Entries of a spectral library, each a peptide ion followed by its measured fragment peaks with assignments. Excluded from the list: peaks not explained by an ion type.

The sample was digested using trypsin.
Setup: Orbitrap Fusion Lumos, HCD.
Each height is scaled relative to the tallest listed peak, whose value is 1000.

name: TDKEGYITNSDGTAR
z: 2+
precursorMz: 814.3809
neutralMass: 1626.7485
#mass,rel_int,Ion
175.12,139,y1
217.08,60,b2
230.11,226,int(GTA)
244.13,106,int(DK)
327.17,103,b3-H2O
345.18,100,b3
350.13,58,int(EGY)
404.22,633,y4
456.21,170,b4-H2O
474.22,261,b4
478.23,48,int(KEGY)
513.23,54,b5-H2O
519.25,64,y5
531.24,100,b5
606.28,116,y6
666.31,82,a6
676.29,61,b6-H2O
694.30,127,b6
706.34,218,y13++
720.33,217,y7
789.37,60,b7-H2O
805.37,57,precursor-H2O++
807.39,70,b7
821.37,810,y8
934.46,657,y9
1097.52,288,y10
1137.52,57,y11-NH3
1154.54,1000,y11
1265.57,116,y12-H2O
1283.58,596,y12
Certainty: high, 99%

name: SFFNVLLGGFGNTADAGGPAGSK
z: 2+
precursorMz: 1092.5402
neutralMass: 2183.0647
#mass,rel_int,Ion
207.11,266,a2
214.12,100,int(NV)
235.11,278,b2
262.12,375,int(FN)
291.17,152,y3
327.20,128,int(NVL)
361.19,219,int(FNV)
382.18,140,b3
409.19,108,int(FFN)
459.26,215,y5
496.22,184,b4
516.28,276,y6
567.29,126,a5
573.30,470,y7
577.28,165,b5-H2O
578.26,192,b5-NH3
595.29,319,b5
644.34,623,y8
708.37,117,b6
759.36,284,y9
830.40,178,y10
931.45,163,y11
1045.49,107,y12
1102.51,422,y13
1249.58,143,y14
1306.60,268,y15
1363.62,1000,y16
1476.71,255,y17
1589.78,266,y18
Certainty: high, 99%